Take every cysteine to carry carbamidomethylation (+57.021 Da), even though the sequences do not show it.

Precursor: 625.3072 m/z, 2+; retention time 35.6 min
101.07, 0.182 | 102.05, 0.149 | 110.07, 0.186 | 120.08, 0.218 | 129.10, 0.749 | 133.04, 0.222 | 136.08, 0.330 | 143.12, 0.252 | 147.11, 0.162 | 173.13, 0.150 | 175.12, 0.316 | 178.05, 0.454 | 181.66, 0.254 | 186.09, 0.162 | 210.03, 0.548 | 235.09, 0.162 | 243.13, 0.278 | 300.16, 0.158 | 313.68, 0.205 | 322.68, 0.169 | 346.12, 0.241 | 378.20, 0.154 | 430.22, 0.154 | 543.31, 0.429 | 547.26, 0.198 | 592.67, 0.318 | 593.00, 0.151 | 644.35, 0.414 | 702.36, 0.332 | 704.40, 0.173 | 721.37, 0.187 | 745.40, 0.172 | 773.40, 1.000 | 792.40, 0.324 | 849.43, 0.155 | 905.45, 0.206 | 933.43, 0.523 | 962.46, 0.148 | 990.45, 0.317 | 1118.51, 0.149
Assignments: b3 = 430.22; b4 = 543.31; b5 = 644.35; b5^2 = 322.68; b6 = 773.40; b7 = 933.43; b8 = 990.45; b9 = 1118.51; y2-NH3 = 243.13; y3-NH3 = 300.16; b5-H2O^2 = 313.68; b6-H2O^2 = 378.20; a6 = 745.40; a8 = 962.46; internal CGQ = 346.12; immonium Q = 101.07; immonium E = 102.05; immonium C(cam) = 133.04
Putative IDs:
- RICITECGQL (99%)
Mods: only the fixed ones
Chemical formula: C50H88N16O17S2
Monoisotopic mass: 1248.5955 Da
Protein match: E3 SUMO-protein ligase RanBP2 (Ranbp2, Q9ERU9)
Taxon: Mus musculus
Measured neutral mass: 1248.600 Da

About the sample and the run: Sample from Mus musculus. Sample details: material: keratinocytes; genotype: Cre-inducible TurboID-MAP3K1 transgenic. Digestion of the proteins employed trypsin. Acquisition details: instrument Orbitrap Eclipse, fragmentation HCD.